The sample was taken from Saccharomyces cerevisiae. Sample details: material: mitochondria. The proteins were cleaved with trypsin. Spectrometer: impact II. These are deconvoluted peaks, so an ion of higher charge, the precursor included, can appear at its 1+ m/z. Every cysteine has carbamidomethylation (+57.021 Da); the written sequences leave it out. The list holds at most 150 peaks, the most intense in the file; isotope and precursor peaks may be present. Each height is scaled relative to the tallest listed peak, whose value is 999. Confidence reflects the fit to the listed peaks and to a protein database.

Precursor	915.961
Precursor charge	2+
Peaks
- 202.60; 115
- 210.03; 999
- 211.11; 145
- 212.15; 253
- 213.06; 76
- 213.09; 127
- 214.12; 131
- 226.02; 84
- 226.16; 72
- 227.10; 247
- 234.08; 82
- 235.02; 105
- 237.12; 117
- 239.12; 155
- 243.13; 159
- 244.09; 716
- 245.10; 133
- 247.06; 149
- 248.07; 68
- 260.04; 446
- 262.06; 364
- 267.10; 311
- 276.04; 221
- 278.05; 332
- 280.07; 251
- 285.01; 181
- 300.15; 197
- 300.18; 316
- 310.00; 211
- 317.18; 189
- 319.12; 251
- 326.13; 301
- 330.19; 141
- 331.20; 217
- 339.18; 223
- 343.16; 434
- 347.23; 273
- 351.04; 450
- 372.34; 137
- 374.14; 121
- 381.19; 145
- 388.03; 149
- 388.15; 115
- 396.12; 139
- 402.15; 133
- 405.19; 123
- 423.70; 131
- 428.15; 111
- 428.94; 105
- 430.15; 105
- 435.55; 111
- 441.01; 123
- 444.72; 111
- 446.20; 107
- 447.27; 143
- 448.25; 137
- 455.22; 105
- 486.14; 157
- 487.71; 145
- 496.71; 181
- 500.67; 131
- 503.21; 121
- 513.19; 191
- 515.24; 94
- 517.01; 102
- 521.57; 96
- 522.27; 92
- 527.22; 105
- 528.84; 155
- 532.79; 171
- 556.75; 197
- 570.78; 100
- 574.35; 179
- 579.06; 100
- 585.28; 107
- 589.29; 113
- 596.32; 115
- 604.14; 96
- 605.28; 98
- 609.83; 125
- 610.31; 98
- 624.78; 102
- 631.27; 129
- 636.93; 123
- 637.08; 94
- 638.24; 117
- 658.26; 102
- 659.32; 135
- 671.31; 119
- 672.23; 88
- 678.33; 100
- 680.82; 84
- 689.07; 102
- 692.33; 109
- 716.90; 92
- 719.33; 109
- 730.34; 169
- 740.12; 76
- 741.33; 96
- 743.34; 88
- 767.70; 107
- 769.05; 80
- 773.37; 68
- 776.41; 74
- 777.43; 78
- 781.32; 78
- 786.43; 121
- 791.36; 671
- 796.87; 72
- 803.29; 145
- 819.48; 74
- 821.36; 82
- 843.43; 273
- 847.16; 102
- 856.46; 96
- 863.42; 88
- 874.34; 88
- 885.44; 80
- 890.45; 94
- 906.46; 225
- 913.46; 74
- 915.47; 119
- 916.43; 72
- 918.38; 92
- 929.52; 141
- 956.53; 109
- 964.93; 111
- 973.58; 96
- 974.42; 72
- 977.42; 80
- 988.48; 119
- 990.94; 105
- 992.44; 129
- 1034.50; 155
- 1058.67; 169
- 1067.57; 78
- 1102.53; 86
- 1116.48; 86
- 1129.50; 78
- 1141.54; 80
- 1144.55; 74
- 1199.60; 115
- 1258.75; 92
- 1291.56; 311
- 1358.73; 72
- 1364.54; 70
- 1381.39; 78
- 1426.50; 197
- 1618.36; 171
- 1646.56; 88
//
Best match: DQVLELENNSDVQSLK (90%)
PTMs: none
Matched intensity: 10%
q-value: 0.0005
From protein: Spindle pole body component 110 (SPC110, P32380)
Measured neutral mass: 1829.907 Da
Residues the ladder does not order: D1-Q2, L4-E5, L6-N8, S10-D11, V12-Q13, S14-K16
Peaks accounted for: b2 = 244.09, b3-NH3 = 326.13, b3 = 343.16, y3 = 347.23, y5 = 574.35, b5 = 585.28, y7 = 776.41, y8 = 890.45